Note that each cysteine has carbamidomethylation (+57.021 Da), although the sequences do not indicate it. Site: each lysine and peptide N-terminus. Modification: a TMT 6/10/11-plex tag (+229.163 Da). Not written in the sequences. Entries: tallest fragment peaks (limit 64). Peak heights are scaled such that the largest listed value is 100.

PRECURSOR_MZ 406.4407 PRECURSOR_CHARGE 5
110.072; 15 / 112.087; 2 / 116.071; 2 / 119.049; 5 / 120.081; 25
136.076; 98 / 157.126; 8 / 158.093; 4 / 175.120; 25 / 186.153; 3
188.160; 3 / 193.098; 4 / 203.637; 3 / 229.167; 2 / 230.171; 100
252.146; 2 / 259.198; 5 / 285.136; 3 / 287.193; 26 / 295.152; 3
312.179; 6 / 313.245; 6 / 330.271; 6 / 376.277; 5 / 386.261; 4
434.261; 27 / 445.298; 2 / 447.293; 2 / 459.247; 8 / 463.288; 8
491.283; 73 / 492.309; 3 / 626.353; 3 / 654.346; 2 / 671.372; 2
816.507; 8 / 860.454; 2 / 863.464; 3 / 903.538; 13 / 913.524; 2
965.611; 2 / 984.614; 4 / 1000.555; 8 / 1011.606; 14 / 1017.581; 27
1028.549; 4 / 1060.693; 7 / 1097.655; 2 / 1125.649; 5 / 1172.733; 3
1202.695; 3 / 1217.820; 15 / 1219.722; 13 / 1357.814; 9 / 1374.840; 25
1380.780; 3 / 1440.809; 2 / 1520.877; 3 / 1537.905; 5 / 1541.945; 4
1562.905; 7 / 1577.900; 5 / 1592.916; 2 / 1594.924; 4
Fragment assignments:
175.120: y1
312.179: y2
459.247: y3
816.507: y4
903.538: y5
1017.581: y6
1374.840: y7
1537.905: y8
1594.924: y9
287.193: b1
434.261: b2
491.283: b3
654.346: b4
1011.606: b5
1125.649: b6
158.093: y1-NH3
295.152: y2-NH3
1000.555: y6-NH3
1357.814: y7-NH3
1520.877: y8-NH3
1577.900: y9-NH3
259.198: a1
463.288: a3
626.353: a4
1097.655: a6
285.136: int(FH)
445.298: int(SK)
110.072: Imm-H
112.087: Imm-R-NH3
120.081: Imm-F
136.076: Imm-Y
230.171: tag ion
Call: GFGYKNSKFHR [99%]
Mods: only the fixed ones
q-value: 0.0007
Source protein: Peptidyl-prolyl cis-trans isomerase B (PPIB, P23284)
Protein positions: 85-95
Protein's organism: Homo sapiens
Precursor neutral mass: 2027.167 Da
Residues the ladder does not order: none

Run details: The material is from Homo sapiens. Experimental condition: strain: iPSC line with NKX2-1 GFP and SFTPC tdTomato reporters; material: iPSC-derived alveolar epithelial type 2 cells; genotype: doxycycline-inducible KRAS G12D in AAVS1; extract: whole proteome; tmt mix: doxycycline vs vehicle. The protein sample was treated with trypsin for digestion. Spectrometer: Q Exactive HF-X. Where isotope peaks gave a fragment's charge, it was converted to its singly charged m/z.